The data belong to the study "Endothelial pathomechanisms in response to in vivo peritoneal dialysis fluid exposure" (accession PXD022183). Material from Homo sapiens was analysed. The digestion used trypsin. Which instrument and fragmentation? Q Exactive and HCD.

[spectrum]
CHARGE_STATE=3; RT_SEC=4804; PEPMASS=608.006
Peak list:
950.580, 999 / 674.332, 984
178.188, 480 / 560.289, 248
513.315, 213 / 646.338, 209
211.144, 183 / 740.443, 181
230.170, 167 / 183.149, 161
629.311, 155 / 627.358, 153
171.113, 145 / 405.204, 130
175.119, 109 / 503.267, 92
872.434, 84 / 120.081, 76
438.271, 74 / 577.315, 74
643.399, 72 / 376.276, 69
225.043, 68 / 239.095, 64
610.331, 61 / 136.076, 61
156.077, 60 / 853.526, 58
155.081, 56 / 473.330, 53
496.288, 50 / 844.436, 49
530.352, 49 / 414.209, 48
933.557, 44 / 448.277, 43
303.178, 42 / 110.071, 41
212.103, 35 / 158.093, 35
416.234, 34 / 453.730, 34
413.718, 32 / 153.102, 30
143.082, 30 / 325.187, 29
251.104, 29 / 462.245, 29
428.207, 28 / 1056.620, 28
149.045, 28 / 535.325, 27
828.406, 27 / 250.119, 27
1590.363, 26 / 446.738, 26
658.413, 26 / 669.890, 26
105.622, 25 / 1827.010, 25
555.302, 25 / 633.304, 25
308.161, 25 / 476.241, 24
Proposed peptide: [+229.1629]-EGSGNPTPLINPLAGR
P(correct): 99%
Runners-up: -
Elemental formula: C76[13C]4H133N22[15N]O25
Bond coverage: 11 of 15
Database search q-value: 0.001
Source protein: CCR4-NOT transcription complex subunit 2 (CNOT2, Q9NZN8)
Species: Homo sapiens
Order taken from the database: E1-G2, P6-T7, P12-L13, A14-G15
Matched peaks:
175.12 → y1
303.18 → y3
513.32 → y5
627.36 → y6
740.44 → y7
853.53 → y8
950.58 → y9
416.23 → b2
503.27 → b3
560.29 → b4
674.33 → b5
872.43 → b7
158.09 → y1-NH3
496.29 → y5-NH3
610.33 → y6-NH3
933.56 → y9-NH3
646.34 → a5
844.44 → a7
183.15 → internal-PL-CO
211.14 → internal-PL
212.10 → internal-NP
325.19 → internal-INP
438.27 → internal-PLIN
535.33 → internal-PLINP
230.17 → whole tag